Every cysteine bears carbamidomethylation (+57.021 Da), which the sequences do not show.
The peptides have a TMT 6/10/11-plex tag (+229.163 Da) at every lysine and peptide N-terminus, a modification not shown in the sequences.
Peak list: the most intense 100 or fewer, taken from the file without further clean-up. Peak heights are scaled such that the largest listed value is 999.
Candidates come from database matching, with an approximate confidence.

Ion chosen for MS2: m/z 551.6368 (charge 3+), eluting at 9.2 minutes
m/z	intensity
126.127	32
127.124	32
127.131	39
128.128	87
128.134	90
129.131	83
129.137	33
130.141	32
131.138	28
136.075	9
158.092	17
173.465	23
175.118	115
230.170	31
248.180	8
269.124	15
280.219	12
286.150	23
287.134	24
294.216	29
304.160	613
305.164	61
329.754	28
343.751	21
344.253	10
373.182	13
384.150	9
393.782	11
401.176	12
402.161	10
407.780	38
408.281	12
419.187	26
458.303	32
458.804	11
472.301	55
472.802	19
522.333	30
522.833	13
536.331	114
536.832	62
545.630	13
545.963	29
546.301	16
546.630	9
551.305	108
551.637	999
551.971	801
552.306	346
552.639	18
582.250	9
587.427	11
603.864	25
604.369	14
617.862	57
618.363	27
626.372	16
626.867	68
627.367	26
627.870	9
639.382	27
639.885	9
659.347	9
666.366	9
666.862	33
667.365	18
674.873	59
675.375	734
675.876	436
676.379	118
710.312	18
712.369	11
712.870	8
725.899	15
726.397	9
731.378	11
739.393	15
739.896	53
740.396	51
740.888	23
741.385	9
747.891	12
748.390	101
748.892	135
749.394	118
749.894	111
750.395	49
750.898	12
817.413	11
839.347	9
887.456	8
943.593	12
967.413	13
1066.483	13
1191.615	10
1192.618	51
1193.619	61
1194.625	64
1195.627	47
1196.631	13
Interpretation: KVQEQYN(deam)ER 0.99
Modified residues: deamidation on N7
Formula: C66[13C]8H119N17[15N]2O23
Calculated mass: 1651.8935 Da
Precursor mass error: -3.0 ppm
Share of listed intensity explained: 79%
Backbone bonds with an ion: 8 of 8
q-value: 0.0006
Taxon: Chaetomium thermophilum
Neutral mass: 1651.889 Da
Ions assigned: y1 175.118, y2 304.160, y3 419.187, y4 582.250, y5 710.312, y6 839.347, y7 967.413, y8 1066.483, b1 587.427, b1++ 294.216, b2++ 343.751, b3++ 407.780, b4 943.593, b4++ 472.301, b5++ 536.331, b6++ 617.862, b7++ 675.375, b8++ 739.896, y1-NH3 158.092, y2-H2O 286.150, y2-NH3 287.134, y3-H2O 401.176, y3-NH3 402.161, b7-H2O++ 666.366, b7-NH3++ 666.862, b8-NH3++ 731.378, parent-H2O+++ 545.630, parent-NH3+++ 545.963, parent+++ 551.637, Y immonium 136.075, intact tag 230.170, reporter ion 126.127, reporter ion 127.124, reporter ion 127.131, reporter ion 128.128, reporter ion 128.134, reporter ion 129.131, reporter ion 129.137, reporter ion 130.141, reporter ion 131.138, y2 iso1 305.164, b2++ iso1 344.253, b3++ iso1 408.281, b4++ iso1 472.802, b5++ iso1 536.832, parent-NH3+++ iso1 546.301, parent-NH3+++ iso2 546.630, parent+++ iso1 551.971, parent+++ iso2 552.306, parent+++ iso3 552.639, b6++ iso1 618.363, b7-NH3++ iso1 667.365, b7++ iso1 675.876, b7++ iso2 676.379, b8++ iso1 740.396

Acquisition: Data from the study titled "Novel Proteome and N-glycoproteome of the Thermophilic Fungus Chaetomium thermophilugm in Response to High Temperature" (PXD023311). The sample was obtained from Thermochaetoides thermophila. Experimental condition: strain: CGMCC 3.17990; material: mycelium; medium: CCM medium; time: 3 days growth; temperature: 30, 50 and 55 °C mixed in one TMT set; fraction: 8. The proteins underwent trypsin digestion. Fragment spectra were generated by HCD and measured on Q Exactive Plus.